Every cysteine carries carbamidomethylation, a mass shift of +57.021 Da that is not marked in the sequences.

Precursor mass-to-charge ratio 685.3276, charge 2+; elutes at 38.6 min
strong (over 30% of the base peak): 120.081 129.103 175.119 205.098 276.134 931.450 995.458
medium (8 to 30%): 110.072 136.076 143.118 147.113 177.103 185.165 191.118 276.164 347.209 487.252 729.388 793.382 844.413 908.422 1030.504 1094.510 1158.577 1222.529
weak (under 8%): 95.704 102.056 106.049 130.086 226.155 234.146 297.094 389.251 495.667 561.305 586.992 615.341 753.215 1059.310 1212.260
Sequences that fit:
#1 FGAVSDQM(+15.99)EITR, confident
PTMs: oxidation on M8 | Elemental formula: C57H92N16O21S | Theoretical neutral mass: 1368.6344 Da | Residues the ladder does not order: F1-G2, Q7-E9
Fragment annotation: 205.098: b2 | 276.134: b3 | 931.450: y8-CH4SO | 120.081: imm(F) | 995.458: y8 | 175.119: y1 | 729.388: y6-CH4SO | 844.413: y7-CH4SO | 908.422: y7 | 276.164: y2 | 177.103: a2 | 793.382: y6 | 1094.510: y9 | 1158.577: y11-CH4SO | 389.251: y3 | 102.056: imm(E)

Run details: The digesting enzyme was trypsin. How were the spectra acquired? On Q Exactive, using HCD.